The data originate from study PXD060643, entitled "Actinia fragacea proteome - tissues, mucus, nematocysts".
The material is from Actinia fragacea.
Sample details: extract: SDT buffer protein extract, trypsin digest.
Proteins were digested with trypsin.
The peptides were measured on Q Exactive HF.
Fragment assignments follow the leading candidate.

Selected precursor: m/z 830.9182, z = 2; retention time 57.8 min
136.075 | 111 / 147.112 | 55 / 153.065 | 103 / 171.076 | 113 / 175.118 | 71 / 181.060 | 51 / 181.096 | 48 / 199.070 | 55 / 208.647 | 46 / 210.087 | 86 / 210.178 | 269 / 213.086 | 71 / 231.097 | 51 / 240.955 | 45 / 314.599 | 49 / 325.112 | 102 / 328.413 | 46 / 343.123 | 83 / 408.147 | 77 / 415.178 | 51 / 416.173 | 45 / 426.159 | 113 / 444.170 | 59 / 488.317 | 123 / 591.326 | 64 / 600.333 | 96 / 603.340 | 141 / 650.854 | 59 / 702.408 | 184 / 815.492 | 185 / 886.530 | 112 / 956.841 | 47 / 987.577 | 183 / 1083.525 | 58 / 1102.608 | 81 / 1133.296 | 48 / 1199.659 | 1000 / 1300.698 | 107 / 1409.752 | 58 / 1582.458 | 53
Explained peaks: y1 at 175.118, y4 at 488.317, y5 at 603.340, y6 at 702.408, y7 at 815.492, y8 at 886.530, y9 at 987.577, y10 at 1102.608, y11 at 1199.659, y11++ at 600.333, y12 at 1300.698, y12++ at 650.854, y11-H2O++ at 591.326, b2-H2O at 199.070, b4-H2O at 343.123, b5-H2O at 444.170, int(PD) at 213.086, int(TPDT) at 415.178
Potential peptides: {"ESGSTPDTALVDLSLR": 0.90}
Molecular formula: C69H117N19O28
Share of listed intensity explained: 62%
Cleavages seen: 10 of 15
Protein match: Trichohyalin-like isoform X1 (LOC116302387, A0A6P8IMB6)
Location: 329-344
Observed mass: 1659.822 Da
Residues the ladder does not order: E1-S4, L13-L15